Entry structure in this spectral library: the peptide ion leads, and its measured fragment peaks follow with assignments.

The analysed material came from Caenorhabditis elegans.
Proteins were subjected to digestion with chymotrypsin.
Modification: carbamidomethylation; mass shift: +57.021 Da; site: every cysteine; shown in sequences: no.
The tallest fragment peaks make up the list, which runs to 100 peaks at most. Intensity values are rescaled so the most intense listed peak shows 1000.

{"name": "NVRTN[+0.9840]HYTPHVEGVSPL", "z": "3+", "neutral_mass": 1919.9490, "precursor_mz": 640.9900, "peak_list": [[157.097,51,"GV internal"],[166.060,23],[166.086,15],[183.149,20],[185.092,68,"SP internal"],[186.124,30,"a2"],[187.071,14,"EG internal"],[191.085,18],[207.124,157,"PH-CO internal"],[214.119,12,"b2"],[216.098,14],[219.080,19],[229.155,1000,"y2"],[235.119,147,"PH internal"],[237.135,26,"HV internal"],[244.130,17,"GVS internal"],[258.109,12],[279.135,20],[286.140,29,"VEG internal"],[316.187,115,"y3"],[319.112,68],[334.188,48,"PHV internal"],[336.167,19,"TPH internal"],[347.106,12],[355.162,17],[370.220,35,"b3"],[375.101,43],[394.173,18],[405.143,15],[423.199,19,"HVEG internal"],[432.196,54],[435.236,16,"TPHV internal"],[451.194,13],[460.191,12],[463.230,54,"PHVE internal"],[471.268,31,"b4"],[488.295,13],[489.279,53],[514.310,17],[528.181,28],[540.257,12],[564.278,12],[569.270,17,"b5-NH3"],[586.295,525,"b5"],[591.326,35],[596.351,16],[609.301,20],[619.321,22,"PHVEGV internal"],[636.290,18],[643.319,13],[678.355,15],[688.342,48],[695.359,44,"a6"],[705.342,27,"b6-H2O"],[706.350,54],[723.354,221,"b6"],[735.359,14],[780.473,17],[858.423,55,"a7"],[864.401,16],[886.417,129,"b7"],[909.518,13],[921.421,28],[925.430,13],[941.458,16],[943.441,89],[952.442,21],[959.469,92,"a8"],[969.455,216,"b8-H2O"],[987.464,481,"b8"],[992.494,19],[1020.495,15],[1039.498,80],[1066.510,18,"b9-H2O"],[1084.518,58,"b9"],[1089.510,36],[1107.525,21],[1149.555,16],[1193.582,29,"a10"],[1203.569,77,"b10-H2O"],[1221.577,569,"b10"],[1274.643,33],[1292.651,157,"a11"],[1302.635,17,"b11-H2O"],[1320.646,135,"b11"],[1421.691,26,"a12"],[1431.678,53,"b12-H2O"],[1449.690,230,"b12"],[1462.689,16],[1478.714,20,"a13"],[1488.699,56,"b13-H2O"],[1506.710,384,"b13"],[1559.773,30],[1577.782,141,"a14"],[1587.770,18,"b14-H2O"],[1605.781,98,"b14"],[1656.786,31],[1674.801,187,"b15-H2O"],[1692.812,71,"b15"],[1789.872,244,"b16"]]}
Est. probability: 0.99

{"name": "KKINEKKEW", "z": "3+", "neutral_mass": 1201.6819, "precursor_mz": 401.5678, "peak_list": [[110.071,385],[119.049,69],[123.044,47],[129.102,1000,"b2 2+"],[130.050,28],[130.065,62],[130.086,27],[131.081,26],[136.076,491],[141.102,34],[147.113,36],[155.082,53],[156.077,282],[157.109,29],[159.092,467,"imm. W"],[165.054,231],[169.097,28],[175.119,84],[182.081,227],[188.071,354],[195.113,42],[195.149,26],[197.129,29],[197.165,68],[200.139,50],[205.097,155,"y1"],[209.104,50],[224.176,27],[225.099,40],[228.134,40],[229.964,37],[230.114,35],[239.103,48],[240.134,195],[240.171,48,"b2-NH3"],[244.093,72],[248.071,26],[252.110,37],[252.171,39],[257.198,59,"b2"],[258.145,57],[263.948,44],[276.156,28],[289.133,33],[316.129,66,"y2-H2O"],[317.193,57],[342.693,37],[354.212,27],[357.177,31,"INE internal"],[369.187,28],[372.188,34,"NEK internal"],[384.226,30],[395.965,37],[422.276,27],[428.263,51],[445.288,30],[462.236,52,"y3"],[468.246,29],[471.268,30],[482.274,54],[486.922,28],[531.302,31],[547.275,38],[553.346,54],[555.278,80],[555.336,40],[557.306,61],[574.330,57],[581.342,40],[582.344,88],[590.331,66,"y4"],[595.358,28,"b5-H2O"],[599.363,31],[611.316,36],[613.369,94,"b5"],[618.347,62],[628.342,37],[646.344,39],[656.384,31],[667.354,32],[684.373,29],[703.349,26],[710.391,42],[737.415,73],[741.462,37,"b6"],[742.412,45],[760.422,32],[812.474,61],[833.413,50,"y6"],[865.503,47],[870.504,31],[888.515,36],[900.539,40],[907.438,28],[999.575,48],[1011.608,62],[1028.591,31],[1074.595,53,"y8"],[1102.676,38],[1122.641,70]]}
Est. probability: 0.99

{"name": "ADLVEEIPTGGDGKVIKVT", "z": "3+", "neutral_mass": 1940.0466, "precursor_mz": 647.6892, "peak_list": [[159.076,36,"a2"],[169.097,18],[171.113,107],[183.113,17],[183.150,28],[185.165,138],[187.071,115,"b2"],[195.077,19],[197.128,38],[198.087,21],[199.108,103],[201.123,119,"y2-H2O"],[213.087,37],[213.160,68],[215.139,103],[219.134,50,"y2"],[229.118,266],[231.098,103],[241.082,95],[242.151,19],[242.187,52],[243.134,46],[254.150,70],[256.129,17,"PTG internal"],[259.093,443],[259.108,26],[272.160,88,"a3"],[300.156,524,"b3"],[310.177,19],[316.113,22],[326.171,28],[328.187,28,"DLV internal"],[329.218,26,"y3-H2O"],[341.256,26,"KVI internal"],[347.229,100,"y3"],[353.218,73],[354.166,29,"EEI-H2O internal"],[356.685,26],[358.161,287,"VEE internal"],[371.229,37,"a4"],[372.177,50,"EEI internal"],[384.177,18],[384.270,18],[399.225,57,"b4"],[413.227,27],[415.190,22],[428.178,84,"PTGGD internal"],[442.303,62,"y4-H2O"],[443.252,23],[447.280,51],[460.315,29,"y4"],[469.276,22],[471.245,62,"LVEE internal"],[506.754,20],[514.264,32],[516.242,26],[526.374,19],[528.266,19,"b5"],[535.814,20],[542.803,28],[558.240,20],[559.382,23,"y5"],[583.351,26],[595.284,26],[597.298,21],[613.295,151],[625.293,21],[625.440,50],[627.346,47],[657.309,27,"b6"],[676.337,18],[684.370,20],[694.353,77],[712.364,159],[728.395,55],[744.500,59,"y7"],[755.445,40],[762.921,22,"y15-H2O 2+"],[797.483,24],[807.438,27],[825.448,288],[832.418,21],[836.500,44],[854.509,165],[856.492,34],[937.545,37],[953.544,282],[955.556,131,"y10-H2O"],[973.568,183,"y10"],[1012.490,21],[1024.617,56],[1034.601,172],[1052.612,590],[1065.515,17],[1074.615,150,"y11"],[1084.599,32],[1153.659,96,"y12-H2O"],[1171.670,1000,"y12"],[1284.750,70,"y13"],[1285.769,19]]}
Est. probability: 0.99

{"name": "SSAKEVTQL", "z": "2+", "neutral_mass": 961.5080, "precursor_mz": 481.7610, "peak_list": [[101.071,517,"imm. Q"],[102.055,148,"imm. E"],[110.071,71],[119.082,94],[129.066,297],[129.102,821],[132.102,874,"y1"],[136.076,81],[147.077,735,"a2"],[157.061,177,"b2-H2O"],[159.092,53],[165.055,72],[167.118,91],[175.072,610,"b2"],[182.081,133],[183.113,93],[185.129,81],[188.071,121],[195.077,60],[195.113,90],[197.129,625],[200.140,347],[205.097,50],[212.103,140],[212.140,89],[225.124,99],[228.098,282,"b3-H2O"],[230.114,324],[240.134,129],[242.150,829,"y2-H2O"],[246.109,71,"b3"],[258.145,67],[260.161,179,"y2"],[263.135,94],[278.658,77],[283.129,238],[287.172,66,"SAK internal"],[294.145,62],[300.156,174],[326.171,133],[334.175,70],[338.187,55],[341.183,56],[357.214,178,"KEV internal"],[361.208,71,"y3"],[369.178,75],[374.204,283,"b4"],[385.210,142],[400.256,132],[412.220,102],[428.251,224,"AKEV internal"],[439.230,59],[440.215,151],[440.251,193],[453.295,63],[457.241,95],[467.225,87],[475.251,117,"a5"],[485.236,557,"b5-H2O"],[503.247,953,"b5"],[507.294,59],[511.288,224],[515.283,180],[528.315,62],[546.324,61],[556.308,50],[568.272,90],[574.320,459,"a6"],[584.304,148,"b6-H2O"],[586.284,272],[598.320,94],[602.315,1000,"b6"],[604.295,157],[614.280,50],[616.332,49],[621.337,201],[622.329,130],[639.347,191],[656.361,70],[657.357,609],[667.341,113],[675.367,56,"a7"],[683.384,134],[685.352,815,"b7-H2O"],[702.379,110],[703.362,338,"b7"],[711.378,112],[717.413,69,"y6"],[720.389,97],[727.398,107],[753.414,62],[754.421,131],[771.425,67,"y7-NH3"],[782.417,59],[788.451,79,"y7"],[795.401,158],[813.410,75,"b8-H2O"],[831.422,194,"b8"],[840.447,55],[927.480,80]]}
Est. probability: 0.99

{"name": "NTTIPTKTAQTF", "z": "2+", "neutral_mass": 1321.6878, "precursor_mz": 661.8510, "peak_list": [[120.080,51,"imm. F"],[129.066,35],[129.102,146],[136.076,18],[143.081,80],[166.086,133,"y1"],[169.134,34],[171.076,104],[171.113,31],[173.092,20,"TA internal"],[181.061,47],[185.092,47],[185.129,18],[187.144,80,"TI-CO internal"],[188.103,190,"a2"],[197.129,29,"TI-H2O internal"],[198.087,128,"b2-H2O"],[212.103,23,"QT-H2O internal"],[212.139,27,"TK-H2O internal"],[215.139,30,"TI internal"],[216.098,702,"b2"],[221.128,19],[227.103,66],[230.114,30,"QT internal"],[230.150,85,"TK internal"],[237.098,35],[240.134,27],[249.124,32,"y2-H2O"],[253.118,18],[255.109,115],[263.114,23],[263.139,302],[267.134,150,"y2"],[271.140,33],[273.120,43],[279.134,17],[281.124,600],[289.151,48,"a3"],[299.135,1000,"b3-H2O"],[309.192,30,"PTK-H2O internal"],[317.146,126,"b3"],[323.171,19],[327.203,317,"PTK internal"],[353.219,17],[359.193,17],[360.156,26],[366.214,61],[377.182,54,"y3-H2O"],[384.225,65],[392.229,60],[394.209,64],[402.199,44,"TAQT internal"],[402.235,17,"a4"],[410.240,62],[412.220,221,"b4-H2O"],[428.250,172,"PTKT internal"],[430.230,32,"b4"],[431.193,36],[437.251,18],[440.287,24,"IPTK internal"],[455.263,23],[463.267,22],[471.293,24],[481.277,92],[495.256,20],[499.288,196,"PTKTA internal"],[512.283,37],[516.314,66],[530.294,57],[541.335,19],[549.267,34,"y5-H2O"],[582.326,19],[597.290,27],[599.352,23],[609.335,71],[612.371,24],[627.347,397,"PTKTAQ internal"],[631.339,19],[642.382,18],[677.362,24,"y6-H2O"],[692.372,30],[695.372,106,"y6"],[700.398,27],[710.383,153],[728.393,296],[740.431,36],[746.405,21],[778.408,24,"y7-H2O"],[796.421,61,"y7"],[841.477,33],[857.456,35],[858.439,39],[875.462,187,"y8-H2O"],[893.472,865,"y8"],[944.430,19],[970.464,20],[1006.556,73,"y9"],[1056.567,20,"b10"],[1059.459,75],[1107.602,30,"y10"]]}
Est. probability: 0.99

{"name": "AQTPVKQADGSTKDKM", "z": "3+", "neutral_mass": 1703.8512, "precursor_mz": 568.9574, "peak_list": [[150.058,95,"y1"],[155.082,57],[166.050,157],[169.134,263,"PV-CO internal"],[171.113,79,"TP-CO internal"],[181.097,39,"TP-H2O internal"],[183.077,540,"b2-NH3"],[197.129,145,"PV internal"],[199.108,173,"TP internal"],[200.103,1000,"b2"],[212.103,61,"QT-H2O internal"],[212.140,47,"TK-H2O internal"],[216.135,59,"KD-CO internal"],[222.088,69],[226.119,113],[228.171,85,"VK internal"],[230.114,52,"QT internal"],[230.150,104,"TK internal"],[244.130,120,"KD internal"],[255.146,53],[257.161,38,"KQ internal"],[261.127,43,"y2-NH3"],[266.114,75],[278.154,236,"y2"],[280.166,70,"TPV-H2O internal"],[283.141,41,"b3-H2O"],[284.125,100,"b3-NH3"],[298.177,132,"TPV internal"],[301.151,232,"b3"],[325.224,155,"PVK internal"],[372.225,91,"KDK internal"],[384.225,46],[393.181,154,"y3"],[426.272,67,"TPVK internal"],[435.273,54],[441.207,37,"y8 2+"],[443.226,106,"KQAD internal"],[453.283,117,"PVKQ internal"],[473.273,62,"TKDK internal"],[489.232,118],[503.265,36,"y4-H2O"],[524.321,55,"PVKQA internal"],[536.320,65],[554.331,68],[587.283,55],[604.259,56],[617.326,117],[622.324,153,"y5"],[625.368,61,"b6"],[635.337,54],[639.347,152,"PVKQAD internal"],[675.297,71],[688.327,41],[696.365,44],[709.356,79,"y6"],[723.371,54],[740.396,93],[748.368,82,"y7-H2O"],[766.378,459,"y7"],[786.330,60],[803.385,81],[816.421,58],[863.394,39,"y8-H2O"],[881.404,261,"y8"],[884.449,49],[913.439,62],[922.467,44,"b9-NH3"],[928.523,39],[931.449,153],[934.432,74,"y9-H2O"],[939.491,40,"b9"],[952.441,380,"y9"],[1012.537,38],[1021.554,43],[1041.543,150],[1059.544,135],[1062.490,149,"y10-H2O"],[1063.476,206,"y10-NH3"],[1077.549,59],[1080.500,236,"y10"],[1109.560,46],[1127.570,116],[1158.613,53],[1190.587,104,"y11-H2O"],[1208.596,564,"y11"],[1228.618,110],[1255.667,156],[1273.677,84],[1307.666,143,"y12"],[1356.712,107],[1374.720,50],[1386.709,62,"y13-H2O"],[1404.717,542,"y13"],[1461.735,57],[1487.755,64,"y14-H2O"],[1505.766,273,"y14"],[1556.814,37],[1573.821,42],[1598.789,55],[1616.798,64,"y15-NH3"]]}
Est. probability: 0.99